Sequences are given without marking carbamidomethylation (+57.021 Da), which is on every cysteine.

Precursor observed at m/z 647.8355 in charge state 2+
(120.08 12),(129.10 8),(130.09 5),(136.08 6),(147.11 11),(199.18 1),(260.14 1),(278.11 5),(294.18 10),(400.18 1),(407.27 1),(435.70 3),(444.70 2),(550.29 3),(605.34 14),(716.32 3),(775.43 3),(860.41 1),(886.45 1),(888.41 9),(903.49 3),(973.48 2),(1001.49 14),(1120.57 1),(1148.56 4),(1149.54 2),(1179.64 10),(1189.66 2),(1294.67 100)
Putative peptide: DRDTVETALFK (0.99)
Modifications: none; Formula: C56H91N15O20; Mass error: -0.0 ppm; Matched intensity: 82%; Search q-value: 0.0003; Source protein: Band 7 domain-containing protein (NEMVEDRAFT_v1g231988, A7RM36); Position in protein: 2518-2528
Annotated peaks:
- imm. F, 120.08
- y1-H2O, 129.10
- y1-NH3, 130.09
- y1, 147.11
- y2, 294.18
- b7-H2O++, 400.18
- y3, 407.27
- b8-H2O++, 435.70
- b8++, 444.70
- b6, 716.32
- a8, 860.41
- b8, 888.41
- b9, 1001.49
- a10, 1120.57
- b10, 1148.56
- y10, 1179.64
- p, 1294.67

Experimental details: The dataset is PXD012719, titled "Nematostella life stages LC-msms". The sample is from Nematostella vectensis. Peptides were generated by digestion with trypsin. Measured on Q Exactive. Multiply charged fragments may be listed at their singly charged m/z, since the data were charge-deconvoluted.